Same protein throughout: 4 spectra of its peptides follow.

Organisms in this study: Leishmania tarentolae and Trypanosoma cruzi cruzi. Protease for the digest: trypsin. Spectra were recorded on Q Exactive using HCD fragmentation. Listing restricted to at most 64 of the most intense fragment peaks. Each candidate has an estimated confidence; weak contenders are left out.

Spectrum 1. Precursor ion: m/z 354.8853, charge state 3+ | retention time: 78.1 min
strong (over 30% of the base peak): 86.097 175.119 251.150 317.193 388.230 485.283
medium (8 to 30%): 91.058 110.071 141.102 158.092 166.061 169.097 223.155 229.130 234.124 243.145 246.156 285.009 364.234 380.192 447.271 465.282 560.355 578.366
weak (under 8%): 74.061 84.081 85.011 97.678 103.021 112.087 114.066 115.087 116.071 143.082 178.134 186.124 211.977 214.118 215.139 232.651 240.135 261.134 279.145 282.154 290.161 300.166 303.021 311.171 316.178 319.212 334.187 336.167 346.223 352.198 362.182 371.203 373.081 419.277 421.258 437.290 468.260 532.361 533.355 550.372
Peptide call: LHLTLPAAAR
Certainty: high
Ion assignments:
175.119  y1 +R
246.156  y2 +A
317.193  y3 +A
388.230  y4 +A
485.283  y5 +P
243.145  y5(2+)
251.150  b2 +LH
364.234  b3 +L
465.282  b4 +T
578.366  b5 +L
158.092  y1-NH3
229.130  y2-NH3
300.166  y3-NH3
371.203  y4-NH3
468.260  y5-NH3
346.223  b3-H2O
447.271  b4-H2O
560.355  b5-H2O
223.155  a2
437.290  a4
550.372  a5
115.087  internal-AA-CO
141.102  internal-PA-CO
143.082  internal-AA
169.097  internal-PA
214.118  internal-AAA
215.139  internal-LT
240.135  internal-PAA
311.171  internal-PAAA
334.187  internal-HLT-H2O
352.198  internal-HLT
74.061  immonium T
86.097  immonium L/I
110.071  immonium H
112.087  immonium R-NH3

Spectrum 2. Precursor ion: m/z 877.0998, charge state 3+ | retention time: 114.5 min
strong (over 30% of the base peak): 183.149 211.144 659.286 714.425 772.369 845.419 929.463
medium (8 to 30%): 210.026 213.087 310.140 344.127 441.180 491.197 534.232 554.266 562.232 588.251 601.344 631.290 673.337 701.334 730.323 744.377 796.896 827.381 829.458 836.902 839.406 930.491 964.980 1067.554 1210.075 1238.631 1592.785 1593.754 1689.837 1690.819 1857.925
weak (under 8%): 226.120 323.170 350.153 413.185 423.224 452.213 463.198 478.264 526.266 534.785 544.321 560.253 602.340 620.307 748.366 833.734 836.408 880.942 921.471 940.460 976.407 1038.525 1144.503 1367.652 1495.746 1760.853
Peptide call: LPPDMFAPAPPGAEGNHTDIGGALQR
Certainty: high
Ion assignments:
544.321  y5
601.344  y6 +G
714.425  y7 +I
829.458  y8 +D
930.491  y9 +T
1067.554  y10 +H
1238.631  y12 +GN
1367.652  y13 +E
1495.746  y15 +GA
748.366  y15(2+)
1592.785  y16 +P
796.896  y16(2+)
1689.837  y17 +P
845.419  y17(2+)
1760.853  y18 +A
880.942  y18(2+)
1857.925  y19 +P
929.463  y19(2+)
964.980  y20(2+) +A
1038.525  y21(2+) +F
1210.075  y24(2+) +PDM
839.406  y25(3+) +P
211.144  b2 +LP
423.224  b4 +PD
554.266  b5 +M
701.334  b6 +F
772.369  b7 +A
940.460  b9 +PA
836.408  y17-H2O(2+)
836.902  y17-NH3(2+)
183.149  a2
526.266  a5
673.337  a6
744.377  a7
213.087  internal-PD
226.120  internal-PGA
310.140  internal-PPD
323.170  internal-APPG
344.127  internal-PDM
350.153  internal-MFA
441.180  internal-PPDM
452.213  internal-PPGAE
491.197  internal-PDMF
562.232  internal-PDMFA
588.251  internal-PPDMF
659.286  internal-PPDMFA

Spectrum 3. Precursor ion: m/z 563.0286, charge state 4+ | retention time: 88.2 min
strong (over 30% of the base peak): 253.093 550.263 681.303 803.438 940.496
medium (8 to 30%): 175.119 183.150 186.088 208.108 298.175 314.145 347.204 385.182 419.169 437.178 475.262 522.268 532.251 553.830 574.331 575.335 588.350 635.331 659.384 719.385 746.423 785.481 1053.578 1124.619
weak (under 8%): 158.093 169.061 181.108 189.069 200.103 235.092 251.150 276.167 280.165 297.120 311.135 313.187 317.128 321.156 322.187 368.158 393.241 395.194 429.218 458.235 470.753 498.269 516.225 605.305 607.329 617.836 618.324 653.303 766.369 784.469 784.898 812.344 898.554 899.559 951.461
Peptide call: HDPSLMMGQQALHGSALQATR
Certainty: high
Ion assignments:
175.119  y1 +R
276.167  y2 +T
347.204  y3 +A
475.262  y4 +Q
588.350  y5 +L
659.384  y6 +A
746.423  y7 +S
803.438  y8 +G
940.496  y9 +H
470.753  y9(2+)
1053.578  y10 +L
1124.619  y11 +A
719.385  y14(2+) +GQQ
784.898  y15(2+) +M
253.093  b2 +HD
437.178  b4 +PS
550.263  b5 +L
681.303  b6 +M
812.344  b7 +M
158.093  y1-NH3
458.235  y4-NH3
617.836  y12-H2O(2+)
618.324  y12-NH3(2+)
419.169  b4-H2O
532.251  b5-H2O
522.268  a5
186.088  internal-GQ
189.069  internal-MG
200.103  internal-QA
251.150  internal-LH
280.165  internal-PSL-H2O
298.175  internal-PSL
313.187  internal-QAL
314.145  internal-GQQ
317.128  internal-MGQ
322.187  internal-ALH
385.182  internal-GQQA
429.218  internal-PSLM

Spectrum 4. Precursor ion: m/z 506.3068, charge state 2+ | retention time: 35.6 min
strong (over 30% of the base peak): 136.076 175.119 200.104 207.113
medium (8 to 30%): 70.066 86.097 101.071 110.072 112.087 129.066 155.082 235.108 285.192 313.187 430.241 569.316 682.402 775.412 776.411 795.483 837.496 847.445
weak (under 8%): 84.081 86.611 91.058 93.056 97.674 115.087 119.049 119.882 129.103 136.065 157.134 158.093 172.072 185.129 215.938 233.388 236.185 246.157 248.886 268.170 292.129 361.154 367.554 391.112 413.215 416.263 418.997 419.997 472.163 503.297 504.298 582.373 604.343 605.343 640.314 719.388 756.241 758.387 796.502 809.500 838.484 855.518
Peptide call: GAALIRPSAR
Certainty: high
Ion assignments:
175.119  y1 +R
246.157  y2 +A
430.241  y4 +PS
129.066  b2 +GA
200.104  b3 +A
313.187  b4 +L
582.373  b6 +IR
837.496  b9 +PSA
158.093  y1-NH3
413.215  y4-NH3
569.316  y5-NH3
682.402  y6-NH3
795.483  y7-NH3
101.071  a2
285.192  a4
809.500  a9
157.134  internal-AL-CO
185.129  internal-AL
70.066  immonium P
86.097  immonium L/I
112.087  immonium R-NH3

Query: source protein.
SAM-dependent MTase RsmB/NOP-type domain-containing protein (LtaPh_1712800, A0A640KE08, Leishmania tarentolae).

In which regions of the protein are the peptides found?
LPPDMFAPAPPGAEGNHTDIGGALQR (669-694), GAALIRPSAR (913-922), LHLTLPAAAR (1067-1076), HDPSLMMGQQALHGSALQATR (1106-1126).

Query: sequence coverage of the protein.
The protein has 1172 residues and they cover 67 of them (6%).